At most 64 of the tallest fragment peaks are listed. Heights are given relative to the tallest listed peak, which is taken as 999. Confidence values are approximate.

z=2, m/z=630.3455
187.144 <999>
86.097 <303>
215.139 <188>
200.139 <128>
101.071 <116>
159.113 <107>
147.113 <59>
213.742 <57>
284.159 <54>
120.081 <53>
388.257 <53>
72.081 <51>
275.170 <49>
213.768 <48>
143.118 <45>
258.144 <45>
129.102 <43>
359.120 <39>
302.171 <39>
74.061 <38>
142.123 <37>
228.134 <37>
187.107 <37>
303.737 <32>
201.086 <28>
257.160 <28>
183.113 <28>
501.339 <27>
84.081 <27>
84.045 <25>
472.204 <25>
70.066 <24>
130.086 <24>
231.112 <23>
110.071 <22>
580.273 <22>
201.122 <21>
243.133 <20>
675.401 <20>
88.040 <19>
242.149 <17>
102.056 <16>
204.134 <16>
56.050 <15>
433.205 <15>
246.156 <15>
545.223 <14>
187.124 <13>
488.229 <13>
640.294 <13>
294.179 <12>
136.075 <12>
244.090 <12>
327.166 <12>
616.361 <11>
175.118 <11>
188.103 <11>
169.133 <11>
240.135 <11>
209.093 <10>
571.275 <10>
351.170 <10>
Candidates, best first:
* TISVDQDLIQK: 0.99
Modified residues: none
Chemical formula: C54H94N14O20
Backbone bonds with an ion: 7 of 10
Precursor neutral mass: 1258.676 Da
Order not fixed by the main ion series: T1-I2, V4-Q6
Matched peaks:
187.144 <999> a2
86.097 <303> immonium L/I
215.139 <188> b2
200.139 <128> ?
101.071 <116> immonium Q
159.113 <107> internal SV-28
147.113 <59> y1
213.742 <57> ?
284.159 <54> b3-18
120.081 <53> ?
388.257 <53> y3
72.081 <51> immonium V
275.170 <49> y2
213.768 <48> ?
143.118 <45> ?
258.144 <45> y2-17
129.102 <43> y1-18
359.120 <39> internal DQD
302.171 <39> b3
74.061 <38> a1
142.123 <37> ?
228.134 <37> ?
187.107 <37> internal SV
303.737 <32> ?
201.086 <28> ?
257.160 <28> y2-18
183.113 <28> internal IS-18
501.339 <27> y4
84.081 <27> immonium K-17
84.045 <25> immonium Q-17
472.204 <25> internal DQDL
70.066 <24> ?
130.086 <24> y1-17
231.112 <23> ?
110.071 <22> ?
580.273 <22> ?
201.122 <21> internal IS
243.133 <20> ?
675.401 <20> ?
88.040 <19> immonium D
242.149 <17> internal IQ
102.056 <16> ?
204.134 <16> ?
56.050 <15> ?
433.205 <15> ?
246.156 <15> ?
545.223 <14> ?
187.124 <13> ?
488.229 <13> ?
640.294 <13> ?
294.179 <12> ?
136.075 <12> ?
244.090 <12> internal DQ
327.166 <12> ?
616.361 <11> y5
175.118 <11> ?
188.103 <11> ?
169.133 <11> ?
240.135 <11> ?
209.093 <10> ?
571.275 <10> ?
351.170 <10> ?

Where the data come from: The sample derives from Fructobacillus tropaeoli. Cell-free extract separated by SEC (Superdex 200) with ICP-MS detection of Se; main peak collected, reduced (DTT), alkylated (iodoacetamide), trypsin digested on filter; nanoLC C18 90 min gradient, Q Exactive HF MS/MS. Experimental condition: strain: CRL 2034; material: cell-free extract; medium: MRSf; time: 24 h growth; extract: size-exclusion chromatography selenium peak fraction, trypsin digest. Cleaved with trypsin. The mass spectrometer used was Q Exactive HF, with HCD as the fragmentation method.